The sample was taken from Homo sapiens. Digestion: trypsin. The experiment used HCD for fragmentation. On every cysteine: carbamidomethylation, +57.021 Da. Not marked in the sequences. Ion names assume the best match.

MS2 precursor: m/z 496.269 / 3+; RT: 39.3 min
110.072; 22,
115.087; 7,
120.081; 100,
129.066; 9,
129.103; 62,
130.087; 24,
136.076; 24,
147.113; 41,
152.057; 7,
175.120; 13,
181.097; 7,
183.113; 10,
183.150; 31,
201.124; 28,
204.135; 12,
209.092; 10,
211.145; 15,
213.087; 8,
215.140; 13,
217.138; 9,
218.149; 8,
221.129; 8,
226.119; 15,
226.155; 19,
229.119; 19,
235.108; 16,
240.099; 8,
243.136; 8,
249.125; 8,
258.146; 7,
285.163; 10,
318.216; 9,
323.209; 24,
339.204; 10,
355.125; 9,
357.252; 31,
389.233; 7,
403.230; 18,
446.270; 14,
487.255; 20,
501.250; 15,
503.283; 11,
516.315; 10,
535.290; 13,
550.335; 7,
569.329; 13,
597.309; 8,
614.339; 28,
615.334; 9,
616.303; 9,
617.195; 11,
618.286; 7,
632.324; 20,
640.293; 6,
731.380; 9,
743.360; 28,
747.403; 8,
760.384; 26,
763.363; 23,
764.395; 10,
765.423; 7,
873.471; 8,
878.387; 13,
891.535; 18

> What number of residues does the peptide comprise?
The peptide has 12 residues.

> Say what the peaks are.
{"147.113": "y1", "503.283": "y4", "632.324": "y5", "760.384": "y6", "873.471": "y7", "501.250": "b4", "614.339": "b5", "129.103": "y1-H2O", "130.087": "y1-NH3", "258.146": "y2-H2O", "243.136": "y4-H2O++", "743.360": "y6-NH3", "550.335": "b5-CH4SO", "597.309": "b5-NH3", "339.204": "PQL internal"}

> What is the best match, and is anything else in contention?
* M[Oxidation]KPQLLQENLEK 99%

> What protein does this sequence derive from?
Dedicator of cytokinesis protein 2 (DOCK2, Q92608), residues 625 to 636.